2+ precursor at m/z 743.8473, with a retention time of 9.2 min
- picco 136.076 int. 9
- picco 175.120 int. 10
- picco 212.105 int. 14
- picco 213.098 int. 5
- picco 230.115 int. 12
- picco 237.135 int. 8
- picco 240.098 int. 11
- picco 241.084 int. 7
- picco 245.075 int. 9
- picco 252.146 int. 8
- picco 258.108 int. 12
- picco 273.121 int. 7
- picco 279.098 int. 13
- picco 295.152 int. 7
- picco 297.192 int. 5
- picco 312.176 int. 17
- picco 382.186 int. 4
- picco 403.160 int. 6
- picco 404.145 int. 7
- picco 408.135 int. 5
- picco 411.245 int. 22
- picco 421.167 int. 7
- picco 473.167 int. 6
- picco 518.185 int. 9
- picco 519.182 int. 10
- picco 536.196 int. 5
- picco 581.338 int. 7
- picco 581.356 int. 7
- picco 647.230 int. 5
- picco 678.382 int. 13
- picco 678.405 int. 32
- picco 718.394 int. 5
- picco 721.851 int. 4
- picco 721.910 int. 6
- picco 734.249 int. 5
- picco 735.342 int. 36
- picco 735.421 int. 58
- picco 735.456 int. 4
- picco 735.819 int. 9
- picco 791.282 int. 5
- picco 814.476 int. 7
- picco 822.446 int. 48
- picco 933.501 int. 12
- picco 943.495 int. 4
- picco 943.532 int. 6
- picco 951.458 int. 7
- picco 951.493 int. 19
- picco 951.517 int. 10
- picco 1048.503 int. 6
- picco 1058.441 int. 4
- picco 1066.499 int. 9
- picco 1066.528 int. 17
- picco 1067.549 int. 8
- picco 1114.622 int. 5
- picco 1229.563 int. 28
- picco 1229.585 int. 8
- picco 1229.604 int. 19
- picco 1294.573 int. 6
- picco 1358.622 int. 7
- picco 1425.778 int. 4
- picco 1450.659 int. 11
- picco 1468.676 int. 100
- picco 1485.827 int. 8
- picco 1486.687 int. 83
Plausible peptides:
1. QEYDESGPGIVHR	0.99
Modified residues: none | Chemical formula: C63H95N19O23 | Mass error: -3.2 ppm | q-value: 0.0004
Peak annotations: 175.120: y1 +R, 312.176: y2 +H, 411.245: y3 +V, 581.356: y5 +GI, 678.405: y6 +P, 735.421: y7 +G, 822.446: y8 +S, 951.493: y9 +E, 1066.528: y10 +D, 1229.585: y11 +Y, 1358.622: y12 +E, 258.108: b2 +QE, 421.167: b3 +Y, 536.196: b4 +D, 295.152: y2-NH3, 718.394: y7-NH3, 933.501: y9-H2O, 1048.503: y10-H2O, 240.098: b2-H2O, 241.084: b2-NH3, 403.160: b3-H2O, 404.145: b3-NH3, 518.185: b4-H2O, 519.182: b4-NH3, 647.230: b5-H2O, 734.249: b6-H2O, 791.282: b7-H2O, 1058.441: b10-H2O, 1294.573: b12-H2O, 230.115: a2, 735.342: p-NH3++, 1486.687: p, 237.135: int VH, 245.075: int DE, 279.098: int YD, 408.135: int EYD, 136.076: immonium Y

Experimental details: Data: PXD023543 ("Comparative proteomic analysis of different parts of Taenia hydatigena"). Sample origin: Taenia hydatigena. Digestion was done with trypsin. Acquired on TripleTOF 5600.